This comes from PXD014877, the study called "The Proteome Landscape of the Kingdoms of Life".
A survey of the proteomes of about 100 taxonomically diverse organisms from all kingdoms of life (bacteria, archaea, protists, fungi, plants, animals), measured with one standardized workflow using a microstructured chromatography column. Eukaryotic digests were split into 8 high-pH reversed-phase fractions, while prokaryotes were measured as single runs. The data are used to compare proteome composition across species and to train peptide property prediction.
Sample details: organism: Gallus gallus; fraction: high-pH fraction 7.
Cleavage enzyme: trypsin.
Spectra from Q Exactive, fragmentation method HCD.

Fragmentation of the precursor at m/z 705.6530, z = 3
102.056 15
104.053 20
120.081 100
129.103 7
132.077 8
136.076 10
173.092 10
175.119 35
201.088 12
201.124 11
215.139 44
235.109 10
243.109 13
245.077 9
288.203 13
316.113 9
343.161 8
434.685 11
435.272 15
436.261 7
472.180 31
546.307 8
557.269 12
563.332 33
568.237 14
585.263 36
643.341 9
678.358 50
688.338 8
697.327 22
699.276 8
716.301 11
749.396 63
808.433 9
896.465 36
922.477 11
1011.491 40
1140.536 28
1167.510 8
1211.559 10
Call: [Carbamidomethyl]-GQNDIMSTAEDFADQFLR - 70%
Fragment annotation:
102.056 15 imm(E)
104.053 20 imm(M)
120.081 100 imm(F)
129.103 7 unknown
132.077 8 unknown
136.076 10 unknown
173.092 10 internal TA
175.119 35 y1
201.088 12 internal AE
201.124 11 unknown
215.139 44 unknown
235.109 10 unknown
243.109 13 b2
245.077 9 internal ED
288.203 13 y2
316.113 9 internal AED
343.161 8 internal NDI
434.685 11 unknown
435.272 15 y3
436.261 7 unknown
472.180 31 b4
546.307 8 y4-17
557.269 12 a5
563.332 33 y4
568.237 14 b5-17
585.263 36 b5
643.341 9 unknown
678.358 50 y5
688.338 8 unknown
697.327 22 unknown
699.276 8 b6-17
716.301 11 b6
749.396 63 y6
808.433 9 unknown
896.465 36 y7
922.477 11 unknown
1011.491 40 y8
1140.536 28 y9
1167.510 8 unknown
1211.559 10 unknown